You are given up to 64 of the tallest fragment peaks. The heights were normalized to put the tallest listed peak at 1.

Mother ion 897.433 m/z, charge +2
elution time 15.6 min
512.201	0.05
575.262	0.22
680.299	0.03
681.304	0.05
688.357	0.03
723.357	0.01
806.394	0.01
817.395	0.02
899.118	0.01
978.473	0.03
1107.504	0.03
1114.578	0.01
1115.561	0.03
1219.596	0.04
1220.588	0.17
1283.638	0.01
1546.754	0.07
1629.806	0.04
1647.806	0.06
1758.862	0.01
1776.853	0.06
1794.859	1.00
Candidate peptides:
1. SHDTAPAPTVEIPQTTE	0.90
Modified residues: none | Monoisotopic mass: 1792.8479 Da | Bonds covered: 5 of 16 | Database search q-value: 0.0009 | Neutral mass: 1792.851 Da | Order not shown by the fragments: S1-A5, P6-A7, P8-V10, P13-E17
Ions assigned: {"b(5)": 512.201, "y(5)": 575.262, "b(7)": 680.299, "y(6)": 688.357, "y(7)": 817.395, "y(10)": 1114.578, "b(12)": 1219.596, "b(16)-NH3": 1629.806}

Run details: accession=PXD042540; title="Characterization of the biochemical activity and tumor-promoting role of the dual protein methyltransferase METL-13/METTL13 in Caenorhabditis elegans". The sample originates from Caenorhabditis elegans. The study tests whether the C. elegans METTL13 ortholog METL-13 methylates elongation factor EEF-1A at the N-terminal G2 and at K55, as the human enzyme does. EEF-1A was enriched from wild-type and metl-13(tm6870) mutant worm extracts, and its methylation was measured by LC-MS/MS. The protease here was Glu-C.